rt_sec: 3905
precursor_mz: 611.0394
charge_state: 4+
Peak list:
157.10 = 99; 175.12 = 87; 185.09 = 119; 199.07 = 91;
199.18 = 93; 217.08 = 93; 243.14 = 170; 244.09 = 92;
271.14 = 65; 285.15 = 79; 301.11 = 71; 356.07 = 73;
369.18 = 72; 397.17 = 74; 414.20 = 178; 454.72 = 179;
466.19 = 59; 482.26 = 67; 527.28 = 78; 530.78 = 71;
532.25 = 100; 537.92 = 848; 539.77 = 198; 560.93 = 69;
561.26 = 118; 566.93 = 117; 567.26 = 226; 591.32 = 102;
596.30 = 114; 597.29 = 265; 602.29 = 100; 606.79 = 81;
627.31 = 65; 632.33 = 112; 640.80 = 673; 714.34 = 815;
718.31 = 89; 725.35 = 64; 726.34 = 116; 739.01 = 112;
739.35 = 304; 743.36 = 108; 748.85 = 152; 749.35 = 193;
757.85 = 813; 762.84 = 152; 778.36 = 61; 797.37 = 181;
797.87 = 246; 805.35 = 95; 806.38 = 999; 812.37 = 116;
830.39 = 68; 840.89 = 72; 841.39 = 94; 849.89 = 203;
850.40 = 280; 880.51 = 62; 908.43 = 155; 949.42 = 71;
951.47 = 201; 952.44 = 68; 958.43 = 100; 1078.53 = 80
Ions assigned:
* 175.12 = y1
* 908.43 = y7
* 454.72 = y7++
* 1078.53 = y9
* 539.77 = y9++
* 597.29 = y10++
* 640.80 = y11++
* 757.85 = y13++
* 806.38 = y14++
* 537.92 = y14+++
* 849.89 = y15++
* 566.93 = y15+++
* 285.15 = b3
* 414.20 = b4
* 527.28 = b5
* 743.36 = b7
* 830.39 = b8
* 748.85 = y13-H2O++
* 797.37 = y14-H2O++
* 840.89 = y15-H2O++
* 949.42 = y17-NH3++
* 397.17 = b4-NH3
* 596.30 = b6-H2O
* 725.35 = b7-H2O
* 812.37 = b8-H2O
* 606.79 = p-NH3++++
* 157.10 = internal-SP-CO
* 185.09 = internal-SP
* 199.07 = internal-SE-H2O
* 217.08 = internal-SE
* 244.09 = internal-NE
* 301.11 = internal-GNE
* 567.26 = y15+++ isotope
* 749.35 = y13-H2O++ isotope
* 797.87 = y14-H2O++ isotope
* 841.39 = y15-H2O++ isotope
* 850.40 = y15++ isotope
Candidate: LGNELSESPSFSDGLH(+57.02)SSEHVR, probability 0.65; else LGNELSESPSFSDGLHSSEH(+57.02)VR, probability 0.05
These differ only in where the modification sits.
Measured neutral mass: 2440.128 Da

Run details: Taxonomy: Arabidopsis thaliana. Proteins were subjected to digestion with trypsin.